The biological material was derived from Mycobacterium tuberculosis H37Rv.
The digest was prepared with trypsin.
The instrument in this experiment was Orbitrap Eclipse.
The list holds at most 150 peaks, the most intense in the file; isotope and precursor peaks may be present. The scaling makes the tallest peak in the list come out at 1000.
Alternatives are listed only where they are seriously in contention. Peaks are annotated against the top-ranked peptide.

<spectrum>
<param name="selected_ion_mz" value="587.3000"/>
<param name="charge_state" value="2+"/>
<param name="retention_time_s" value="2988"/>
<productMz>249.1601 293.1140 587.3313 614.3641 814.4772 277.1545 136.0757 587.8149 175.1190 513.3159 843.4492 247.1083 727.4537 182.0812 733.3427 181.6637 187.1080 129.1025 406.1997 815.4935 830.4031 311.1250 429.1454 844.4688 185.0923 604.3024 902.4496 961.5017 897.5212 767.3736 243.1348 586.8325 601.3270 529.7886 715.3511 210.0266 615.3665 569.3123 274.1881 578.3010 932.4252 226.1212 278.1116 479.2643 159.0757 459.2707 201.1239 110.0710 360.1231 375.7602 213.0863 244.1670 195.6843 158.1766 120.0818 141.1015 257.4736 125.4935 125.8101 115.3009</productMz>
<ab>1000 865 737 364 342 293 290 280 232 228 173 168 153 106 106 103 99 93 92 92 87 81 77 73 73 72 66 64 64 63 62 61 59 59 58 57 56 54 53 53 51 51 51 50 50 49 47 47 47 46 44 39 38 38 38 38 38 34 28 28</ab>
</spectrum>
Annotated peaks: y1 +R = 175.1190, y2 +V = 274.1881, y5 +PAA = 513.3159, y6 +T = 614.3641, y7 +I = 727.4537, y8 +S = 814.4772, y10++ +PM(ox) = 529.7886, b2 +DP = 213.0863, b3 +M(ox) = 360.1231, y9-CH4SO = 897.5212, b4-H2O = 429.1454, a2 = 185.0923, precursor-H2O++ = 578.3010, y6 iso1 = 615.3665
Match: DPM(ox)SITPAAVR
Estimated confidence: 0.99
Chemical formula: C49H84N14O17S | Calculated mass: 1172.5860 Da | Precursor error: -0.4 ppm | Matched intensity: 23% | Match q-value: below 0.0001 | Source protein: Phthiodiolone/phenolphthiodiolone dimycocerosates ketoreductase (Rv2951c, P9WIB7) | Protein positions: 239-249 | Species: Mycobacterium tuberculosis | Precursor neutral mass: 1172.585 Da | Order not shown by the fragments: P7-A9